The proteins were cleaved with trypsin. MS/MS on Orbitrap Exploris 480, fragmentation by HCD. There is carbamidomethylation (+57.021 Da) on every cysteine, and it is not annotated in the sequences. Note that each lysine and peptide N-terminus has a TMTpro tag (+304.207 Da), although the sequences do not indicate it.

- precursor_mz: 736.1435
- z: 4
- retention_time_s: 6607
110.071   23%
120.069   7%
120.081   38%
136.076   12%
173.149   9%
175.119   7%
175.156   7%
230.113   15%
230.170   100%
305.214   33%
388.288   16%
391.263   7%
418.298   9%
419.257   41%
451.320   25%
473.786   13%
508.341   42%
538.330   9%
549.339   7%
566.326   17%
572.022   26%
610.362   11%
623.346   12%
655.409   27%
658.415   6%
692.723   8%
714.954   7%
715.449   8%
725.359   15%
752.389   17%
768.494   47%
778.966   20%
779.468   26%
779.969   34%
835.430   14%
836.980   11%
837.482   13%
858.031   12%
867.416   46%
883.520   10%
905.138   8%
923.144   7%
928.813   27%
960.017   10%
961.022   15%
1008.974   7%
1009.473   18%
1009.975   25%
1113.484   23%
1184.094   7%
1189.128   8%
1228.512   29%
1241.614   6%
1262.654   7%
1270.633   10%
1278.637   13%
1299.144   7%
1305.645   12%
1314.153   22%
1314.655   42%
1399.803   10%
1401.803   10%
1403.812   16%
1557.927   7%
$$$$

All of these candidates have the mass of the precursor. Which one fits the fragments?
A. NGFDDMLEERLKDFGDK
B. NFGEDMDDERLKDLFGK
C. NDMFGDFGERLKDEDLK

B, that is, NFGEDMDDERLKDLFGK.

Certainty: almost certain, 99%
Fragment annotation:
120.081  F immonium
305.214  tag ion
391.263  a1
419.257  b1
451.320  y1
508.341  y2
538.330  a2
566.326  b2
572.022  y9(3+)
610.362  y10(3+)
623.346  b3
655.409  y3
658.415  y6(2+)
714.954  y7(2+)
715.449  y7(2+) M+1
725.359  b13(3+)
752.389  b4
768.494  y4
867.416  b5
883.520  y5
1113.484  b7
1228.512  b8